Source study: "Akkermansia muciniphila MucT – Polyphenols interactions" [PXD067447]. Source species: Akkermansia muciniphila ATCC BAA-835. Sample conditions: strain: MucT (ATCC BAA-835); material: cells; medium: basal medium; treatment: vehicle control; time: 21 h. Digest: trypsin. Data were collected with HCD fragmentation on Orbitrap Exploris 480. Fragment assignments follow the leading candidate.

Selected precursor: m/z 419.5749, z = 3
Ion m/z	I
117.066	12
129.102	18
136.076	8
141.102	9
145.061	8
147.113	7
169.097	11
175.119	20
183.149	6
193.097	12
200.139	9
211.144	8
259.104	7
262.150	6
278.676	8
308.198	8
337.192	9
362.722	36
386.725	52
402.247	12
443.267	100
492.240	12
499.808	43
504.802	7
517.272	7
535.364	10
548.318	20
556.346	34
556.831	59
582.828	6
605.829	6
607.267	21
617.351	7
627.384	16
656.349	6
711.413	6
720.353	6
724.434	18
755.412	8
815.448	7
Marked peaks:
m/z 175.12: y1 +R
m/z 402.25: y4 +GGL
m/z 517.27: y5 +D
m/z 337.19: y6(2+) +R
m/z 386.73: y7(2+) +V
m/z 443.27: y8(2+) +I
m/z 499.81: y9(2+) +I
m/z 556.83: y10(2+) +N
m/z 145.06: b2 +GS
m/z 259.10: b3 +N
m/z 656.35: y6-17
m/z 755.41: y7-17
m/z 548.32: y10-17(2+)
m/z 117.07: a2
Rank 1: GSNIIVRDGGLR, probability 99%
Modifications: none
Precursor error: +2.5 ppm
Explained intensity: 54%
Bond coverage: 8 of 11
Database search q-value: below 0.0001
Measured neutral mass: 1255.703 Da
Residues whose order the peaks leave open: G1-S2, G9-L11